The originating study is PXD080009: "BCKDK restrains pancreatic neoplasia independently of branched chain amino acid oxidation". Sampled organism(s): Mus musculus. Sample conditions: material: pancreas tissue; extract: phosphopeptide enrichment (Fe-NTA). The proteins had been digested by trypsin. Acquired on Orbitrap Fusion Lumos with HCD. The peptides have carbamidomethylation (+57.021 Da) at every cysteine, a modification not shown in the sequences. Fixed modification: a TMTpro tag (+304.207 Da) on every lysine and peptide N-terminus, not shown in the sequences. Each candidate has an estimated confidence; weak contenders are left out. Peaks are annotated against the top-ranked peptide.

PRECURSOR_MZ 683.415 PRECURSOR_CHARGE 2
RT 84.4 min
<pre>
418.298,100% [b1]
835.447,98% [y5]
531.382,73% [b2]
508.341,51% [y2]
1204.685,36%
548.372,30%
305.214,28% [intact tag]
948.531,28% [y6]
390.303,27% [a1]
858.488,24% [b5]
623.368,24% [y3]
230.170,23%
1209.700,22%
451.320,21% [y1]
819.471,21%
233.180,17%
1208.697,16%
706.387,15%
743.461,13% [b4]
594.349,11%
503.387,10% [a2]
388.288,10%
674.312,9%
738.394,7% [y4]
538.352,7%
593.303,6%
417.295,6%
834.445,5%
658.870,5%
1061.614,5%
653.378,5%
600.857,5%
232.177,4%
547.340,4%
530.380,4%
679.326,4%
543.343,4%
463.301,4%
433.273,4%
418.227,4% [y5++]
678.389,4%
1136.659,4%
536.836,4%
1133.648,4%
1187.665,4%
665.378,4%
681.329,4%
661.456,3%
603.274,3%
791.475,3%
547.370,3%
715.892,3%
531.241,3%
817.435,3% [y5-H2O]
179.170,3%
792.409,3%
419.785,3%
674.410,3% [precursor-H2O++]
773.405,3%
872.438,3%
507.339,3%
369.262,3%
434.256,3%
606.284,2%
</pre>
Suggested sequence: LLPDDGK (75%)